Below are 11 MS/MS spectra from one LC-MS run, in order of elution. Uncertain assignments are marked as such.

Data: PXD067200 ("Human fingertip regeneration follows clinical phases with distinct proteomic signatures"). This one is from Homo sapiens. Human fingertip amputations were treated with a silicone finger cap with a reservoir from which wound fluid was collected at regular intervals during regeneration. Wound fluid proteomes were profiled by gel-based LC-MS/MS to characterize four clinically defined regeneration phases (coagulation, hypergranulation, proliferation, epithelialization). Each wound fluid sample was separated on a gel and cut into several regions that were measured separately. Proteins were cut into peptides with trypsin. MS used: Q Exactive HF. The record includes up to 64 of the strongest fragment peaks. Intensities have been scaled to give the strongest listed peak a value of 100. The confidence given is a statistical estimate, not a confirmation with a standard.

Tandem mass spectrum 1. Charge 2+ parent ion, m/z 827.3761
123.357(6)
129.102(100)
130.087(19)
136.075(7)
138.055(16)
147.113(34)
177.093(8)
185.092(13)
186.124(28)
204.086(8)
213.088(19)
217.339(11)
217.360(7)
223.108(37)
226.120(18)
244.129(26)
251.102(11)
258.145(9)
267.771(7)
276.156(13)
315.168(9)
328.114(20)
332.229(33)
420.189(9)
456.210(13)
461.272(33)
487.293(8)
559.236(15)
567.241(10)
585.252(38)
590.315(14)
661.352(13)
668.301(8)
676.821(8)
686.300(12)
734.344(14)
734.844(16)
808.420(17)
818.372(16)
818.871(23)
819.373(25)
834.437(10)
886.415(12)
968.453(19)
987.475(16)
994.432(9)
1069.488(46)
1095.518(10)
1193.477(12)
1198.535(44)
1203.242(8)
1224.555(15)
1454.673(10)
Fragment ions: 129.102 [y1-H2O], 130.087 [y1-NH3], 147.113 [y1], 185.092 [a2], 186.124 [int. GK], 213.088 [b2], 244.129 [int. DK], 258.145 [int. KE], 315.168 [int. EGK], 328.114 [b3], 332.229 [y3], 456.210 [b4], 461.272 [y4], 567.241 [b5-H2O], 585.252 [b5], 590.315 [y5], 661.352 [y6], 686.300 [b6], 808.420 [y7], 818.372 [parent-H2O++], 818.871 [parent-H2O++ M+1], 819.373 [parent-H2O++ M+2], 968.453 [y8], 1193.477 [b10], 1198.535 [y10]
Peptide candidates:
1. (+26)-ADDKETC(cam)FAEEGKK (confidence 0.90)
Monoisotopic mass: 1652.7352 Da
Bond coverage: 11 of 13
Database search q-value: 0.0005
Organism: Homo sapiens

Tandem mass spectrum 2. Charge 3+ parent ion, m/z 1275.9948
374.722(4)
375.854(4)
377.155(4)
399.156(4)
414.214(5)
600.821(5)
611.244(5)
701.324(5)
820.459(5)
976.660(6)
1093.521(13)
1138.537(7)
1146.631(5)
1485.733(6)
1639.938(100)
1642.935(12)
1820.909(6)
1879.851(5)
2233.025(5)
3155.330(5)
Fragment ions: 820.459 [y14++], 1639.938 [y14]
Peptide candidates:
1. NFPDPDTPPLTIFSSNDDIVLVQALELADEARRR with an M+1 precursor (confidence 0.60)
2. DLYRDVM(ox)MENYSSLVSLGLSIPKPDVISLLEQGK (confidence 0.10)

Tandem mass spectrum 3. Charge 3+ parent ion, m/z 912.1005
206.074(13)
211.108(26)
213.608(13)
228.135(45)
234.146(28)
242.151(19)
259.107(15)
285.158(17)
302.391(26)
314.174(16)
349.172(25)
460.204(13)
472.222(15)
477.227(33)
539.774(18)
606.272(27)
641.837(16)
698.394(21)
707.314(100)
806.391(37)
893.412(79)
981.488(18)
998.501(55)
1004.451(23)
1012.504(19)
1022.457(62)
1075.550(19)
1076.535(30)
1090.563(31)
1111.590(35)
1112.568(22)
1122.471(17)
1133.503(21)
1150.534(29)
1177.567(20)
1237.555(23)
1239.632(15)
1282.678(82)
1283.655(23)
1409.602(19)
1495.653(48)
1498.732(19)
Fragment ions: 211.108 [b2-NH3], 228.135 [b2], 234.146 [y2], 242.151 [int. LQ], 349.172 [y3], 460.204 [y4-NH3], 477.227 [y4], 606.272 [y5], 698.394 [b5], 707.314 [y6], 806.391 [y7], 893.412 [y8], 981.488 [b8-NH3], 998.501 [b8], 1004.451 [y9-H2O], 1022.457 [y9], 1111.590 [b9], 1133.503 [y10-NH3], 1150.534 [y10], 1237.555 [y11], 1239.632 [b10], 1495.653 [y14]
Peptide candidates:
1. VQWK(cam)VDNALQSGNSQESVTEQDSK (confidence 0.60)
2. VQWKVD(cam)NALQSGNSQESVTEQDSK (confidence 0.10)

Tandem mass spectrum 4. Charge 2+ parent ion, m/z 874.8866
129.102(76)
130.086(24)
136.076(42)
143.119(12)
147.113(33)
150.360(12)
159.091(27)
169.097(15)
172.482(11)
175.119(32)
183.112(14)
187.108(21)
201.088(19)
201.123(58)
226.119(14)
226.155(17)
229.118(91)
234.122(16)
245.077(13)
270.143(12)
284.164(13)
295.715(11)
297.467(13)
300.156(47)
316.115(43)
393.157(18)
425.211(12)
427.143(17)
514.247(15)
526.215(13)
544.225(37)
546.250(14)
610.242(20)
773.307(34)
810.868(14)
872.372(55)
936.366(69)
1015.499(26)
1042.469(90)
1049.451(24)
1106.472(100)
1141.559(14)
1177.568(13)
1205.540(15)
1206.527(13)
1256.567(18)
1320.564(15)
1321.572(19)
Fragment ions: 136.076 [imm Y], 175.119 [y1], 201.123 [a2], 229.118 [b2], 300.156 [b3], 316.115 [int. AED], 526.215 [b5-H2O], 544.225 [b5], 1049.451 [y7], 1106.472 [y8], 1205.540 [y9], 1256.567 [y10-CH4SO], 1320.564 [y10], 1321.572 [y10 M+1]
Peptide candidates:
1. VEAEDVGVYYC(pam)M(ox)QR (confidence 0.70)

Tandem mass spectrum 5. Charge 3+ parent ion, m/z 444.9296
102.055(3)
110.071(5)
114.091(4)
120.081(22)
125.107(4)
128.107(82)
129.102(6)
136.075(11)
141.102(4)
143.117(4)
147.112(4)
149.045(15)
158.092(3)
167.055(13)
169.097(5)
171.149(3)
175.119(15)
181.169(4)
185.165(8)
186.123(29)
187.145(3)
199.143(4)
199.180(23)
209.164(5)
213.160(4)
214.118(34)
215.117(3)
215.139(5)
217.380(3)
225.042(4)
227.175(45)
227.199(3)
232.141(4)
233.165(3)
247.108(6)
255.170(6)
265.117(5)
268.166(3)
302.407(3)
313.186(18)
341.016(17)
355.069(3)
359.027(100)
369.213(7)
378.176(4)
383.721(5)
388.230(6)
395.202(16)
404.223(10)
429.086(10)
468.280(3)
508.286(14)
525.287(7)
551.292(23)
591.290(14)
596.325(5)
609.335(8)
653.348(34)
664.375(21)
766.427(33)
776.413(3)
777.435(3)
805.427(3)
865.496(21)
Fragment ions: 110.071 [imm H], 128.107 [a1], 158.092 [y1-NH3], 175.119 [y1], 227.175 [a2], 255.170 [b2], 313.186 [int. VNV], 369.213 [b3], 383.721 [y7++], 388.230 [y3], 468.280 [b4], 525.287 [y4], 596.325 [y5], 653.348 [y6], 766.427 [y7], 865.496 [y8]
Peptide candidates:
1. (ac)-LVNVVLGAHNVR (confidence 0.85)
Monoisotopic mass: 1331.7674 Da
Bond coverage: 9 of 11
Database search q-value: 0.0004
Organism: Homo sapiens

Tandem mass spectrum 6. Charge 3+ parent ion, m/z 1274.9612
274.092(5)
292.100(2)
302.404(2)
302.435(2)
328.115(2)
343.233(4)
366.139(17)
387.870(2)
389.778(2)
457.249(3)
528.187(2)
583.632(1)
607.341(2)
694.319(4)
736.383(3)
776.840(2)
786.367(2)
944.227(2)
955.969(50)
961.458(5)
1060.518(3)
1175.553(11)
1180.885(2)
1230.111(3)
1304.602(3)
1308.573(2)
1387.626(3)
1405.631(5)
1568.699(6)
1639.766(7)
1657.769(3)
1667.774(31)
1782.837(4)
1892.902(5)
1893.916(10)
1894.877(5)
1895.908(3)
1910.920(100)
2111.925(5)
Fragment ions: no assignments
Peptide candidates: no confident match

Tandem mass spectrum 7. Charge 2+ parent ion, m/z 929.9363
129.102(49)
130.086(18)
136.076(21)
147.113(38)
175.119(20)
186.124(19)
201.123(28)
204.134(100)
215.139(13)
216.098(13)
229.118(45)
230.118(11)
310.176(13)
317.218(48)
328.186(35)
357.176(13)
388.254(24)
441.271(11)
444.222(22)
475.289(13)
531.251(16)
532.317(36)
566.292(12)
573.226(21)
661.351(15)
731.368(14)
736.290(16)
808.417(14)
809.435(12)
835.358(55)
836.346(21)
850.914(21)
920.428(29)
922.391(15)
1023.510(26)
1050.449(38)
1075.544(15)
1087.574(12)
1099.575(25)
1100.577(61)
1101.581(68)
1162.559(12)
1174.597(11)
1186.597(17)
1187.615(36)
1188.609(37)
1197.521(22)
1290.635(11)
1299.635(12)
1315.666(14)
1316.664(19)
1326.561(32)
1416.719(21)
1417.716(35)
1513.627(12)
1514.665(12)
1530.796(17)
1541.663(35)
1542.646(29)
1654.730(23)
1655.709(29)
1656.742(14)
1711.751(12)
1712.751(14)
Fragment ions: 129.102 [y1-H2O], 130.086 [y1-NH3], 136.076 [imm Y], 147.113 [y1], 186.124 [y2-H2O], 204.134 [y2], 216.098 [int. GSA], 317.218 [y3], 388.254 [y4], 475.289 [y5], 661.351 [y7], 808.417 [y8], 836.346 [b7], 850.914 [y16++], 1023.510 [y10], 1542.646 [b14], 1655.709 [b15], 1712.751 [b16]
Peptide candidates:
1. (carb)-DSGRDYVSQFEGSALGK (confidence 0.80)

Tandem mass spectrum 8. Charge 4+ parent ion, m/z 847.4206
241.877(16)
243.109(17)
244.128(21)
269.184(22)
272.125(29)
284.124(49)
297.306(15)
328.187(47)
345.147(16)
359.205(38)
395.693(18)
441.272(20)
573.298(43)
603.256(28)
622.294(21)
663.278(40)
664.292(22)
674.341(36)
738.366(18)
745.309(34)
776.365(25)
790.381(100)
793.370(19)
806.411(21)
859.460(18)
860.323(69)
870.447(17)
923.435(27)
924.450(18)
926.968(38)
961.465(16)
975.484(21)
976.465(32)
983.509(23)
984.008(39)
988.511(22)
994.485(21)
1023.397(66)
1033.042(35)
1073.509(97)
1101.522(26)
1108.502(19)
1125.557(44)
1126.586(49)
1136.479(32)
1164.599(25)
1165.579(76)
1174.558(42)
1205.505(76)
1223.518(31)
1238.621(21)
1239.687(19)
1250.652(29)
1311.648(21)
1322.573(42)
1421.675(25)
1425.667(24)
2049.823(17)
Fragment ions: 573.298 [y5], 603.256 [b10-H2O++], 674.341 [y6], 745.309 [b6], 859.460 [y7], 860.323 [b7], 926.968 [y15++], 983.509 [y16++], 984.008 [y16++ M+1], 988.511 [y8], 1023.397 [b8], 1033.042 [y17++], 1125.557 [y9], 1136.479 [b9], 1205.505 [b10-H2O], 1223.518 [b10], 1322.573 [b11]
Peptide candidates:
1. RMPC(cam)AEDYLSVVLNQLC(cam)VLHEK(cam)TPVSDR (confidence 0.40)

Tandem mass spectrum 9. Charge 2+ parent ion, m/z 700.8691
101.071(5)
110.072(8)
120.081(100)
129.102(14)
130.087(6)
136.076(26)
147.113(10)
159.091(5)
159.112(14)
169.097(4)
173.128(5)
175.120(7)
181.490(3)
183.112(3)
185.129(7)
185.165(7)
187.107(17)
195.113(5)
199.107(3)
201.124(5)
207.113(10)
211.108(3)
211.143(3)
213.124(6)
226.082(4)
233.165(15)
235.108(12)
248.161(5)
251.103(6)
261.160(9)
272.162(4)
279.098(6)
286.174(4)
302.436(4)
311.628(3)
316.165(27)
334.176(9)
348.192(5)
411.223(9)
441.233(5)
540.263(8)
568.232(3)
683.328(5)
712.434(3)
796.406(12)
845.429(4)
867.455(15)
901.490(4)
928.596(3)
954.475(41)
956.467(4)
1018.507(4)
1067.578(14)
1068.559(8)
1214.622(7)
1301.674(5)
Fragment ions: 120.081 [imm F], 129.102 [y1-H2O], 130.087 [y1-NH3], 136.076 [imm Y], 147.113 [y1], 159.112 [a2], 169.097 [b2-H2O], 173.128 [int. LS-CO], 183.112 [int. LS-H2O], 185.129 [int. AL], 187.107 [b2], 201.124 [int. LS], 207.113 [int. SF-CO], 233.165 [int. FL-CO], 235.108 [int. SF], 248.161 [y2], 261.160 [int. FL], 272.162 [int. LSA], 316.165 [b3-H2O], 334.176 [b3], 348.192 [int. SFL], 411.223 [y3], 540.263 [y4], 683.328 [y5], 796.406 [y6], 867.455 [y7], 954.475 [y8], 1067.578 [y9], 1214.622 [y10], 1301.674 [y11]
Peptide candidates:
1. VSFLSALE(me)EYTK (confidence 0.85)
Monoisotopic mass: 1399.7235 Da
Bond coverage: 11 of 11
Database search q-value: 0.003
Organism: Homo sapiens

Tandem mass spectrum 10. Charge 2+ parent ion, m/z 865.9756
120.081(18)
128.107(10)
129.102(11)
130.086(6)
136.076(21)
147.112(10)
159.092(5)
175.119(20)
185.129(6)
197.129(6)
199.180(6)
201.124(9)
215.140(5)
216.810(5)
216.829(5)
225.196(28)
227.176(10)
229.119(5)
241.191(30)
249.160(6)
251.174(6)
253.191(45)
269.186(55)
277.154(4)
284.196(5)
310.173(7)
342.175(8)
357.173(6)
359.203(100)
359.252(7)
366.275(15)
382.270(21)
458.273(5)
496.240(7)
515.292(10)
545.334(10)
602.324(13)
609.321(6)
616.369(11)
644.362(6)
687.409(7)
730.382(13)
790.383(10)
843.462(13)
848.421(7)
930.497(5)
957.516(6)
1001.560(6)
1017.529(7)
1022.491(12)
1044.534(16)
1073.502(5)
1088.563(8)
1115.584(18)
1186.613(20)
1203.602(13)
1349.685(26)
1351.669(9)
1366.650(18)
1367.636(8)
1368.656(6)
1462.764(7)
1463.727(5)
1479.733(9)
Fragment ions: 136.076 [imm Y], 175.119 [y1], 197.129 [int. VP], 199.180 [int. LI-CO], 225.196 [a2], 227.176 [int. LI], 249.160 [int. IY-CO], 253.191 [b2], 277.154 [int. IY], 342.175 [y3-NH3], 359.203 [y3], 366.275 [b3], 458.273 [y4], 515.292 [y5], 602.324 [y6], 616.369 [b5], 687.409 [b6], 730.382 [y7], 843.462 [y8], 957.516 [y9], 1001.560 [b9], 1044.534 [y10], 1115.584 [y11]
Peptide candidates:
1. (+26)-LLIYSASNLQSGVPSR (confidence 0.85)
Monoisotopic mass: 1729.9363 Da
Bond coverage: 12 of 15
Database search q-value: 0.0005
Organism: Homo sapiens

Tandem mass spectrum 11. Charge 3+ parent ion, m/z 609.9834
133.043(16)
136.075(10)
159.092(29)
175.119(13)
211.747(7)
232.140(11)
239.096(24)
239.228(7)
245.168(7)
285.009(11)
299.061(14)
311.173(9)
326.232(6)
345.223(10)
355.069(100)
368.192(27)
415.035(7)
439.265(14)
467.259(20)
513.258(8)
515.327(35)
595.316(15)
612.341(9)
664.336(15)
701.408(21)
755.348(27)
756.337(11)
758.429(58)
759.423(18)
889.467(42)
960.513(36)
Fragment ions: 133.043 [imm C(cam)], 159.092 [imm W], 175.119 [y1], 232.140 [y2], 311.173 [b3], 345.223 [y3], 368.192 [b4], 439.265 [a5], 467.259 [b5], 515.327 [y5], 595.316 [b6], 701.408 [y6], 755.348 [b7], 758.429 [y7], 889.467 [y8], 960.513 [y9]
Peptide candidates:
1. (+26)-LGNGVQC(cam)LAMGWGLLGR (confidence 0.85)
Monoisotopic mass: 1826.9284 Da
Bond coverage: 13 of 16
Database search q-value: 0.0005
Organism: Homo sapiens